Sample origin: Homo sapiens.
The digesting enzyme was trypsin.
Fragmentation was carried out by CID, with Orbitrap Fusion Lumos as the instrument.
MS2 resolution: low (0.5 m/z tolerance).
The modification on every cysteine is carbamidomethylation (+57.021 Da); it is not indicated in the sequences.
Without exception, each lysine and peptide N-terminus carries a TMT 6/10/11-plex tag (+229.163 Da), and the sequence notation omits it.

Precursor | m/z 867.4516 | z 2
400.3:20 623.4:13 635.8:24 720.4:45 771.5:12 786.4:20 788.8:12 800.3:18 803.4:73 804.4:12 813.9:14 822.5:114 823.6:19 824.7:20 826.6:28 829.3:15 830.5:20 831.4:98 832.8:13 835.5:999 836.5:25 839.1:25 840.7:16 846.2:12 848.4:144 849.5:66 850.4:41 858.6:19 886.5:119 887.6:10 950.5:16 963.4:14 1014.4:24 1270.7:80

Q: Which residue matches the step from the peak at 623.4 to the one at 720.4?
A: The spacing comes out at 97.0. That corresponds to proline (P), residue mass 97.1.

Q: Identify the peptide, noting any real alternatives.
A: SM(ox)PPLDQPSCK
Chance of being right: 0.99

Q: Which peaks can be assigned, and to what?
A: 848.4 -> y(5) | 886.5 -> b(6) | 831.4 -> y(5)-NH3 | 1270.7 -> y(9) | 849.5 -> y(5) 13C | 720.4 -> y(4) | 1014.4 -> b(7) | 635.8 -> y(9)++ | 830.5 -> y(5)-H2O | 623.4 -> y(3) | 771.5 -> b(5) | 887.6 -> b(6) 13C

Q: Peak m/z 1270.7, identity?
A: m/z 1270.7 is y(9): the last 9 residues (PPLDQPSCK), charge 1+.

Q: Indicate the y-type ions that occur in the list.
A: y3, y4, y5 and y9.